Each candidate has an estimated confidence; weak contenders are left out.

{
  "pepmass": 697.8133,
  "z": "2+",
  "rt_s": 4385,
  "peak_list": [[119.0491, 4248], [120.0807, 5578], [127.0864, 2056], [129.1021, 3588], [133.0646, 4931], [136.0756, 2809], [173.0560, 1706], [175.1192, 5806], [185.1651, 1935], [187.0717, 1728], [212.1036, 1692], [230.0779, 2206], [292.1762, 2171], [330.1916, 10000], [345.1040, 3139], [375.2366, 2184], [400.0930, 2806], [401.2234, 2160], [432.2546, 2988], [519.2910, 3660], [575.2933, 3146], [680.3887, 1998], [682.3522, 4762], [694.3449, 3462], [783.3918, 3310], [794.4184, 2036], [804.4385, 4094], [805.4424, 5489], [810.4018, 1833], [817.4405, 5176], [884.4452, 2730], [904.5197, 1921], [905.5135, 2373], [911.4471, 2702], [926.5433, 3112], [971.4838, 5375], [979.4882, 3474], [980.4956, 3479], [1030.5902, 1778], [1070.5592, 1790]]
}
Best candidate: DGGDAGEVTW(diox)LSR
ID confidence: very likely, 85%
Modifications: dioxidation on W10 | Theoretical neutral mass: 1393.6110 Da | Precursor mass error: +0.8 ppm | Bond coverage: 7 of 12 | Protein match: DUF3145 domain-containing protein (Rv2256c, O53530) | Species: Mycobacterium tuberculosis | Measured neutral mass: 1393.612 Da
Fragment matches:
b2	173.0560
y1	175.1192
b3	230.0779
b4	345.1040
y3	375.2366
y4-H2O	575.2933
y5	694.3449
y8	979.4882
y8 isotope	980.4956

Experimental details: The biological material was derived from Mycobacterium tuberculosis H37Rv. Proteolysis: trypsin. MS instrument: Orbitrap Eclipse.